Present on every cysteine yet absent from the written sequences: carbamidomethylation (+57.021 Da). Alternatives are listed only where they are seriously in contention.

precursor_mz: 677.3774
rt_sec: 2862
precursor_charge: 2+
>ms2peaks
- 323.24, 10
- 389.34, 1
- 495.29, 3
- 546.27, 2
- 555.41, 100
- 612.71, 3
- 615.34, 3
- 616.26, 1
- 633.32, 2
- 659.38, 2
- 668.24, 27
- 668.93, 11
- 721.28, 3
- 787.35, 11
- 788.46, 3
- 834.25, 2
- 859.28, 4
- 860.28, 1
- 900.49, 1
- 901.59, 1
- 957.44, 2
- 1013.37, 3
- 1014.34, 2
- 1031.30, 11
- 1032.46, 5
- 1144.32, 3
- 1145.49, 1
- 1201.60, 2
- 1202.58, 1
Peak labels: {"323.24": "y3 +LGK[Label:13C(6)]", "495.29": "y5 +GD", "721.28": "y7 +PE", "555.41": "y10^2 +LR[Label:13C(6)]L", "612.71": "y11^2 +D", "633.32": "b5", "859.28": "b7 +PE", "1031.30": "b9 +GD", "1144.32": "b10 +L", "1201.60": "b11 +G", "615.34": "b5-H2O", "1013.37": "b9-H2O", "668.24": "p-H2O^2", "860.28": "b7 iso1", "1032.46": "b9 iso1", "1145.49": "b10 iso1", "1202.58": "b11 iso1"}
Leading candidate: EDLR[Label:13C(6)]LPEGDLGK[Label:13C(6)]
Match confidence: 0.99
Molecular formula: C45[13C]12H96N16O21 | Share of listed intensity explained: 83% | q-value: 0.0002 | From protein: Eukaryotic translation initiation factor 5A-1 (Eif5a, P63242) | Species: Mus musculus | Neutral mass: 1352.740 Da | Order taken from the database: L3-L5, P6-E7, G8-D9

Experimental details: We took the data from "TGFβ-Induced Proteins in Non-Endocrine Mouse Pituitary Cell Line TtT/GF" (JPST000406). This sample is of Mus musculus origin. Sample details: strain: TtT/GF; material: cultured cells; silac mix: vehicle (light) and SB431542 TGFβ receptor I inhibitor (heavy); fraction: fraction 1. The digest was prepared with trypsin. Instrument used: LTQ Orbitrap. Low-resolution MS/MS; allow 0.5 m/z on fragment masses.